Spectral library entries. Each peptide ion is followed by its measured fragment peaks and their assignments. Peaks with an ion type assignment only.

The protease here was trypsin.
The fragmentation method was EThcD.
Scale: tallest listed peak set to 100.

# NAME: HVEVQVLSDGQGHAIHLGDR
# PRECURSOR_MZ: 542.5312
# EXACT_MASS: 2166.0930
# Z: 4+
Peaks
175.119: 16 <y1>,
209.139: 9 <a2>,
254.161: 16 <c2>,
383.203: 15 <c3>,
444.233: 15 <z4>,
451.741: 13 <z8++>,
459.747: 11 <y8++>,
482.270: 10 <c4>,
524.270: 29 <b15+++>,
544.279: 29 <z10++>,
572.789: 57 <z11++>,
580.799: 22 <y11++>,
630.302: 30 <z12++>,
630.804: 32 <z12++ 13C>,
702.353: 18 <c13++>,
738.368: 14 <y14++>,
765.411: 23 <z7>,
843.922: 29 <z16++>,
862.944: 42 <c16++>,
893.458: 18 <z17++>,
909.514: 47 <c8>,
947.998: 39 <c18++>,
948.499: 61 <c18++ 13C>,
957.980: 55 <z18++>,
958.481: 84 <y9-NH3>,
1005.509: 62 <c19++>,
1006.012: 100 <c19++ 13C>,
1024.542: 49 <c9>,
1266.644: 10 <c12>
Confidence in the match: very high, 99%

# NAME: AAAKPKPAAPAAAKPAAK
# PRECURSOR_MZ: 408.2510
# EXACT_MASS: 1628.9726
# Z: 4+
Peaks
231.145: 7 <c3>,
273.168: 8 <z3>,
404.745: 17 <z9++>,
440.262: 56 <z10++>,
456.292: 43 <c5>,
460.787: 17 <c10++>,
467.622: 17 <z15+++>,
475.781: 21 <z11++>,
491.299: 11 <z16+++>,
496.305: 100 <c11++>,
498.315: 41 <z5>,
514.979: 20 <z17+++>,
515.312: 21 <z17+++ 13C>,
567.342: 88 <c13++>,
569.352: 55 <z6>,
588.354: 66 <z13++>,
640.389: 75 <z7>,
679.915: 37 <c15++>,
681.439: 14 <c7>,
700.927: 28 <z15++>,
701.429: 38 <z15++ 13C>,
711.425: 12 <z8>,
715.434: 30 <c16++>,
750.953: 10 <c17++>,
752.475: 36 <c8>
Confidence in the match: very high, 99%

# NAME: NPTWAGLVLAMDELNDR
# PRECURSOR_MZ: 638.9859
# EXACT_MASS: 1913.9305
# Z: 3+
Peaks
159.100: 12 <z1>,
175.119: 5 <y1>,
195.076: 11 <b2-NH3>,
212.103: 16 <b2>,
229.129: 54 <c2>,
290.145: 19 <y2>,
404.188: 39 <y3>,
431.194: 6 <internal LAMD>,
446.695: 19 <y7++>,
481.223: 6 <b4-H2O>,
482.213: 18 <y8++>,
501.254: 6 <z4>,
516.256: 17 <c4>,
517.272: 35 <y4>,
538.755: 25 <y9++>,
587.292: 10 <c5>,
630.295: 15 <z5>,
632.979: 46 <parent-H2O+++>,
644.315: 12 <c6>,
646.314: 32 <y5>,
740.368: 8 <b7>,
761.341: 97 <y6>,
839.439: 40 <b8>,
844.412: 8 <z15++>,
856.466: 19 <c8>,
876.363: 6 <z7>,
892.382: 66 <y7>,
963.418: 39 <y8>,
1023.561: 40 <b10>,
1040.591: 7 <c10>,
1060.481: 12 <z9>,
1076.503: 8 <y9>,
1171.625: 16 <c11>,
1272.633: 17 <z11>,
1286.653: 22 <c12>,
1400.687: 18 <z13>,
1415.692: 24 <c13>,
1528.775: 16 <c14>,
1529.785: 17 <c14 13C>,
1586.771: 18 <z14>,
1587.766: 21 <z14 13C>,
1642.819: 100 <c15>,
1687.818: 59 <z15>,
1688.820: 73 <z15+H>
Confidence in the match: very high, 98%